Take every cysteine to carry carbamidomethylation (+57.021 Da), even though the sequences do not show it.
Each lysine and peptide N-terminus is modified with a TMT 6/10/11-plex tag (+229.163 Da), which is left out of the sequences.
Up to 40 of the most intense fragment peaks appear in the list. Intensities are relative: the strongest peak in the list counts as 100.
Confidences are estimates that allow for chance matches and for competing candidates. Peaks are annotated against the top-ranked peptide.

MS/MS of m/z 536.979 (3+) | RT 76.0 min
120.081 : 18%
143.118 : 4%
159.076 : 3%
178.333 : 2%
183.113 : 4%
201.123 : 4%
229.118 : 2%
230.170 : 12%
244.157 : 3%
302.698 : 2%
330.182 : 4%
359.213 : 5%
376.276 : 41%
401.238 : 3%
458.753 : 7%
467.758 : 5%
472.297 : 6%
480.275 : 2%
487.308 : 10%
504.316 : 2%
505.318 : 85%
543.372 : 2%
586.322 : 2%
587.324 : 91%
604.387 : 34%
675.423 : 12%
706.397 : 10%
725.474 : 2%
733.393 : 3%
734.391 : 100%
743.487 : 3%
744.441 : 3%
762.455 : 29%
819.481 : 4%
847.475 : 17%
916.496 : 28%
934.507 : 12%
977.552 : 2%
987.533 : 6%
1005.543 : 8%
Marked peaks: y1 376.28; y2 505.32; y3 604.39; y3 2+ 302.70; y4 675.42; y5 762.46; b1 359.21; b2 472.30; b3 587.32; b4 734.39; b5 847.48; b6 934.51; b7 1005.54; y2-H2O 487.31; y2-H2O 2+ 244.16; y5-H2O 744.44; b6-H2O 916.50; b7-H2O 987.53; a4 706.40; a5 819.48; a7 977.55; int SA 159.08; int IS-H2O 183.11; int IS 201.12; int LD 229.12; F immonium 120.08; whole tag 230.17
Interpretation: ELDFISAVEK [99%]
Modifications: only the fixed ones; Molecular formula: C68[13C]8H123N13[15N]2O22; Theoretical neutral mass: 1607.9176 Da; Explained intensity: 93%; Bonds covered: 9 of 9; Species: Homo sapiens; Measured neutral mass: 1607.915 Da; Specificity: one end was not made by the enzyme; Residues whose order the peaks leave open: none

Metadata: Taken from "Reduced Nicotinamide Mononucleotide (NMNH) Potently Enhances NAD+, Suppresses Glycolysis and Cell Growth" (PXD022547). Species sampled: Homo sapiens. Protease for the digest: trypsin. Measured on Orbitrap Fusion Lumos (HCD).